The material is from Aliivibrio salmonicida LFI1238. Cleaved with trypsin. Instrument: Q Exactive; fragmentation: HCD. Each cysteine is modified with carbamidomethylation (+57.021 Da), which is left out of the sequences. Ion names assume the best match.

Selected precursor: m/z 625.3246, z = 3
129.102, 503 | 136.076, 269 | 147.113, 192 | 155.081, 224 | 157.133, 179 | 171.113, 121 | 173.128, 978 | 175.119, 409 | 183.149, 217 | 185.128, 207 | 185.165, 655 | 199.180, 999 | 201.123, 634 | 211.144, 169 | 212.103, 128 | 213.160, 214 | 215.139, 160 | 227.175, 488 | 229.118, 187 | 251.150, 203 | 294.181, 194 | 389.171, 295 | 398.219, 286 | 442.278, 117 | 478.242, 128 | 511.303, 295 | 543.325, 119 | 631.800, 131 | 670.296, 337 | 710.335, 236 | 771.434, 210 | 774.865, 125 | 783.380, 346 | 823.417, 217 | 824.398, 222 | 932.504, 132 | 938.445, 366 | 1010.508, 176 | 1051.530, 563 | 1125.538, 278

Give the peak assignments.
y1 +R 175.119
y5 670.296
y6 +L 783.380
y8 +NI 1010.508
y9 +D 1125.538
y10^2 +H 631.800
y13^2 +ANT 774.865
y14^2 +V 824.398
b2 +LL 227.175
a2 199.180

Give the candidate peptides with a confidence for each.
1. LLVANTHDNILCFSTR - 99%

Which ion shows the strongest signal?
m/z 199.180, ion a2, the first 2 residues (LL), charge 1+, minus CO.